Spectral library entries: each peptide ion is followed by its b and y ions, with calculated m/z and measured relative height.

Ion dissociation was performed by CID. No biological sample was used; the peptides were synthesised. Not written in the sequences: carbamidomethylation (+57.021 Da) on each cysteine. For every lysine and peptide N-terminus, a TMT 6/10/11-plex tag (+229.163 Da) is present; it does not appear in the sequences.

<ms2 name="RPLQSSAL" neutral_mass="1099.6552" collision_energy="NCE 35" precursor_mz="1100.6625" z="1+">
<MZ>386.271 483.324 505.262 596.408 715.398 724.467 811.499 898.531 969.568</MZ>
<i>789 20 20 200 759 290 240 420 999</i>
<assignment>"b1" "b2" "y5" "b3" "y7" "b4" "b5" "b6" "b7"</assignment>
</ms2>

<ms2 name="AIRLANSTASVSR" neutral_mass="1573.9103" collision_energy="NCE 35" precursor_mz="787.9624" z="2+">
<MZ>262.151 301.207 361.219 414.291 434.782 448.251 478.298 519.289 528.822 564.340 570.393 581.320 607.856 620.336 637.862 657.391 683.477 700.907 707.368 754.514 821.411 868.557 892.448 955.589 1005.532 1056.636 1127.673 1161.633 1214.705 1313.774 1400.806</MZ>
<i>33 166 33 166 33 100 33 100 233 233 300 133 999 133 166 466 100 766 200 300 133 133 266 67 566 67 200 33 200 233 666</i>
<assignment>"y2" "b1" "y3" "b2" "b6++" "y4" "b7++" "y5" "b8++" "b9++" "b3" "y11++" "b10++" "y6" "y12++" "b11++" "b4" "b12++" "y7" "b5" "y8" "b6" "y9" "b7" "y10" "b8" "b9" "y11" "b10" "b11" "b12"</assignment>
</ms2>

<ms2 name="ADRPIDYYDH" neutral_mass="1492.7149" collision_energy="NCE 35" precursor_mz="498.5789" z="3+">
<MZ>156.077 271.104 286.671 413.174 416.234 449.253 461.701 530.785 539.751 597.230 612.317 669.388 712.257 922.394</MZ>
<i>50 20 40 10 40 210 50 50 20 50 90 999 20 20</i>
<assignment>"y1" "y2" "b3++" "y6++" "b2" "b6++" "y7++" "b7++" "y8++" "y4" "b8++" "b4" "y5" "y7"</assignment>
</ms2>

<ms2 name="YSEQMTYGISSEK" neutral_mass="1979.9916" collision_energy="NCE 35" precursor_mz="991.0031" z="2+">
<MZ>376.276 393.234 480.266 505.318 592.350 609.308 622.823 679.382 686.853 737.367 792.466 794.890 849.488 868.407 969.455 1012.551 1113.599 1132.518 1189.540 1244.639 1302.624 1372.698 1389.656 1476.688 1501.741 1588.773 1605.730</MZ>
<i>410 230 150 110 300 490 20 999 20 799 220 30 999 569 799 579 779 330 380 519 539 290 150 60 140 410 230</i>
<assignment>"y1" "b1" "b2" "y2" "y3" "b3" "y9++" "y4" "y10++" "b4" "y5" "y12++" "y6" "b5" "b6" "y7" "y8" "b7" "b8" "y9" "b9" "y10" "b10" "b11" "y11" "y12" "b12"</assignment>
</ms2>